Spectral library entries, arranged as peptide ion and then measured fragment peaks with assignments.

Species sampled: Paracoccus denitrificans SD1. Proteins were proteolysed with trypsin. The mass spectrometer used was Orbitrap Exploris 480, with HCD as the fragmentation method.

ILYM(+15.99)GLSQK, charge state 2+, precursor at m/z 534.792
74.061:2
84.045:1 "immonium Q-NH3"
84.081:4 "immonium K-NH3"
86.097:100 "immonium L/I"
93.601:1
97.366:2
101.071:3 "immonium Q"
104.053:3 "immonium M"
110.071:4
120.081:5
129.102:9 "y1-H2O"
130.086:3 "y1-NH3"
133.061:3
136.076:20 "immonium Y"
147.113:5 "y1"
157.133:2
171.113:1 "int(GL)"
175.119:4
183.149:3
187.144:7
199.180:53 "a2"
199.199:1
213.087:2
215.139:2
216.098:2 "int(SQ)"
227.175:22 "b2"
230.081:7
249.160:4 "int(LY-CO)"
258.144:3 "y2-NH3"
263.139:2
275.171:4 "y2"
277.154:2 "int(LY)"
283.143:2
311.106:3 "int(YM(+15.99))"
318.148:2 "int(M(+15.99)GL)"
362.203:9 "y3"
362.709:2
368.127:2 "int(YM(+15.99)G)"
389.708:4 "y7-CH4SO++"
390.238:2 "b3"
421.707:8 "y7++"
450.241:1
453.218:3
478.250:3 "y8++"
481.215:2 "int(LYM(+15.99)G)"
485.739:2
532.308:18 "y5"
615.345:5 "y6-CH4SO"
679.344:14 "y6"
724.411:3
759.365:2
778.409:21 "y7-CH4SO"
789.417:2
842.407:32 "y7"
853.418:2
857.355:2
891.490:6 "y8-CH4SO"
955.491:10 "y8"
Est. probability: 0.99

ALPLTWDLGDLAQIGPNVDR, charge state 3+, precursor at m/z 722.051
157.134:14 "a2"
159.092:3 "immonium W"
175.119:17 "y1"
183.113:4
183.149:5
185.128:6 "b2"
197.129:4
200.103:7
200.139:9
201.123:11
211.144:5
215.102:3
215.139:4
226.118:5
228.134:4
229.118:40
243.134:4
245.077:11
260.197:3
274.187:7
282.180:5 "b3"
286.139:3 "int(DLG)"
290.145:5 "y2"
294.181:4 "int(PLT-H2O)"
300.658:9 "y5++"
312.191:6 "int(PLT)"
313.189:3 "int(LAQ)"
329.168:5 "y6++"
330.165:5
339.202:4
343.161:5
358.160:76
385.711:3 "y7++"
389.213:3 "y3"
401.165:3 "int(DLGD)"
425.241:4
440.737:5 "y8-H2O++"
441.233:2
443.251:6
471.245:6
478.287:3
486.797:23
503.257:5 "y4"
506.261:4
534.268:4
541.780:3
543.337:3
583.282:4 "y5-NH3"
595.288:3
600.310:36 "y5"
613.297:9 "int(PLTWD)"
634.393:9
640.306:5 "y6-NH3"
645.302:6
646.271:9
657.331:93 "y6"
663.312:12
688.813:5
689.650:4
702.815:3
713.401:10
714.394:3
726.379:5 "int(PLTWDL)"
738.858:3
747.478:7
747.861:26
762.382:10
770.415:36 "y7"
778.419:4
805.373:6
826.485:4
862.884:8
863.399:2
875.455:6
880.424:4
881.450:7 "y8-NH3"
898.446:34
912.418:5
955.570:4
967.463:3
967.936:4
969.513:11 "y9"
972.587:100
976.458:3
993.504:3
994.530:6
1004.515:5
1011.511:9
1033.970:8
1034.453:6
1082.558:12 "b10"
1085.684:5
1086.673:3
1117.592:3
1208.637:3
1210.606:5
1214.717:6
1254.641:3 "y12"
1329.735:6
1555.827:3
Est. probability: 0.99

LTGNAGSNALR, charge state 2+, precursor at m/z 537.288
76.486:2
84.045:4
84.081:3
86.092:4
86.097:100 "immonium L/I"
87.056:8 "immonium N"
93.661:2
95.493:3
97.362:4
97.367:3
101.071:3
102.055:3
110.072:3
112.087:3 "immonium R-NH3"
120.082:2
125.108:3
129.102:13
134.673:2
141.102:5
142.123:20
149.045:3
152.108:14
155.046:2
159.077:9 "int(TG)"
167.055:12
167.370:2
169.096:2
169.134:12
172.072:7 "int(GN)"
175.119:21 "y1"
186.087:2 "int(NA)"
187.144:61 "a2"
197.128:3 "b2-H2O"
215.139:47 "b2"
224.066:2
240.094:2
241.082:3
243.109:2 "int(GNA)"
254.149:11 "b3-H2O"
263.645:2
273.119:13 "int(TGN)"
282.050:2
288.203:12 "y2"
299.062:39
300.062:43
341.181:9
344.158:8 "int(TGNA)"
345.977:3
359.027:3
359.242:2 "y3"
360.029:4
368.736:2
369.174:4 "b4-NH3"
386.202:2 "b4"
412.221:5
415.035:3
416.037:18
439.229:2 "b5-H2O"
457.241:3 "b5"
463.726:3
472.234:4 "y10-NH3++"
473.285:8 "y4"
504.106:4
506.258:4
560.317:14 "y5"
616.818:3
617.336:76 "y6"
688.372:38 "y7"
715.738:2
769.349:3 "b9-NH3"
785.387:3 "y8-NH3"
802.418:18 "y8"
842.415:13 "y9-NH3"
845.444:8
859.307:3
859.436:92 "y9"
904.382:3
942.485:4 "y10-H2O"
943.453:8 "y10-NH3"
960.487:21 "y10"
971.457:4
1035.754:2
Est. probability: 0.99